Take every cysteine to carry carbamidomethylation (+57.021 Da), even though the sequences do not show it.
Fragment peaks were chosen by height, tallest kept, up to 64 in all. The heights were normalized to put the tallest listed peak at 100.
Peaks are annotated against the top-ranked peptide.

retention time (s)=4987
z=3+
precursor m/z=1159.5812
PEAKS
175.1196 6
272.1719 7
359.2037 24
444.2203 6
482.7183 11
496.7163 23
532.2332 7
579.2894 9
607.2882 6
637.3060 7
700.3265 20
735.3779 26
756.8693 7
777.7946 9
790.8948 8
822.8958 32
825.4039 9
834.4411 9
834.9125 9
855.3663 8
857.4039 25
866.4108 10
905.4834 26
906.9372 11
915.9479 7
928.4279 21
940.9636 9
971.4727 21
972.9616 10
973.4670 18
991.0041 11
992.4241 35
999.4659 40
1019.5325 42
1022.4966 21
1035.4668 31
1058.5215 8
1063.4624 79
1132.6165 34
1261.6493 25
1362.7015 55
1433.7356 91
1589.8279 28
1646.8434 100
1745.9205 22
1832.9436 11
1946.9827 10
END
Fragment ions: 175.1196 (y(1) +R), 272.1719 (y(2) +P), 359.2037 (y(3) +S), 735.3779 (y(6) +NYV), 834.4411 (y(7) +V), 905.4834 (y(8) +A), 1019.5325 (y(9) +N), 1132.6165 (y(10) +I), 1261.6493 (y(11) +E), 1362.7015 (y(12) +T), 1433.7356 (y(13) +A), 1589.8279 (y(15) +GV), 1646.8434 (y(16) +G), 1745.9205 (y(17) +V), 1832.9436 (y(18) +S), 1946.9827 (y(19) +N), 444.2203 (b(4)), 607.2882 (b(5) +Y), 855.3663 (b(7) +M(ox)T), 992.4241 (b(8) +H), 496.7163 (b(8)^2), 1063.4624 (b(9) +A), 532.2332 (b(9)^2), 637.3060 (b(11)^2 +PL), 822.8958 (b(15)^2), 866.4108 (b(16)^2 +S), 915.9479 (b(17)^2 +V), 972.9616 (b(19)^2 +GG), 1022.4966 (b(20)^2 +V), 928.4279 (b(8)-64), 999.4659 (b(9)-64), 700.3265 (b(13)-18^2), 756.8693 (b(14)-18^2), 857.4039 (b(16)-18^2), 906.9372 (b(17)-18^2), 579.2894 (a(5)), 1035.4668 (a(9)), 973.4670 (b(19)^2 iso1)
Hits:
#1 RSAEYM(ox)THAPLGSLNSVGGVATEINAVNYVSPR (confidence 0.99)
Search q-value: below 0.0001
Precursor neutral mass: 3475.722 Da

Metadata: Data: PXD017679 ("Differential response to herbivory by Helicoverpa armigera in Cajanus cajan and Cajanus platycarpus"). Source organism: Cajanus cajan. Experimental condition: material: leaf. The protein sample was treated with trypsin for digestion. The instrument was Q Exactive HF.